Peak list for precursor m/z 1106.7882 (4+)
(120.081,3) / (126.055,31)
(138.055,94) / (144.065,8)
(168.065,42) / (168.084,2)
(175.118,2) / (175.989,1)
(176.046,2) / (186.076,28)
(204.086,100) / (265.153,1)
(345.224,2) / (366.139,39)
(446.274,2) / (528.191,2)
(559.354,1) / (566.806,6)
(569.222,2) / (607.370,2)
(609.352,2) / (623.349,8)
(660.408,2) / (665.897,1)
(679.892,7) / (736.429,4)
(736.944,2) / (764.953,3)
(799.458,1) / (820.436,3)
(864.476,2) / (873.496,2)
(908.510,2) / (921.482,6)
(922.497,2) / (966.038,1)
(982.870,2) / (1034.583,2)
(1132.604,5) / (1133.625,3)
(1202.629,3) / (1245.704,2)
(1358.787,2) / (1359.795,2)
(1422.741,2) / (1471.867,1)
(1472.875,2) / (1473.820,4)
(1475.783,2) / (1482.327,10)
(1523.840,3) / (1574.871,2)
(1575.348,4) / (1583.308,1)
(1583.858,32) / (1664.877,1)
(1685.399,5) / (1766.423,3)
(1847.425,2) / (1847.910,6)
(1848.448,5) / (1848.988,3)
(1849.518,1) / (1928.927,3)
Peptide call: LSLHRPALEDLLLGSEAN(+1460.53)LTC(+57.02)TLTGLR 90%
Formula: C184H311N41O81S
Calculated mass: 4423.1198 Da
Bond coverage: 15 of 26
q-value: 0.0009
Precursor neutral mass: 4423.124 Da
Peak assignments: HexNAc fragment 138.055 | HexNAc fragment 144.065 | HexNAc-2H2O 168.065 | y1+ 175.118 | HexNAc-H2O 186.076 | HexNAc 204.086 | y3+ 345.224 | HexHexNAc 366.139 | y4+ 446.274 | Hex2HexNAc 528.191 | y5+ 559.354 | b10++ 566.806 | b5+ 607.370 | b11++ 623.349 | y6+ 660.408 | b12++ 679.892 | b13++ 736.429 | b14++ 764.953 | b15-H2O++ 799.458 | y7+ 820.436 | b16-NH3++ 864.476 | b17++ 908.510 | y8+ 921.482 | y9+ 1034.583 | b10+ 1132.604 | y11-NH3+ 1202.629 | b11+ 1245.704 | b12+ 1358.787 | b12+ 13C 1359.795 | b13+ 1471.867 | b13+ 13C 1472.875 | Y0++ 1482.327 | Y1++ 1583.858 | Y2++ 1685.399 | Y3++ 1766.423 | Y4++ 1847.425

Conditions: Source organism: Homo sapiens. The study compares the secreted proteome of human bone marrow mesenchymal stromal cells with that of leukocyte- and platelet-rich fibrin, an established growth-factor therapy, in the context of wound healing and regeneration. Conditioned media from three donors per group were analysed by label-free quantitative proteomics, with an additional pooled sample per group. Sample details: material: L-PRF conditioned medium; extract: conditioned medium, 3 kDa ultrafiltration. Peptides were generated by digestion with trypsin. Peptides were fragmented with HCD and the spectra were recorded on LTQ Orbitrap Elite.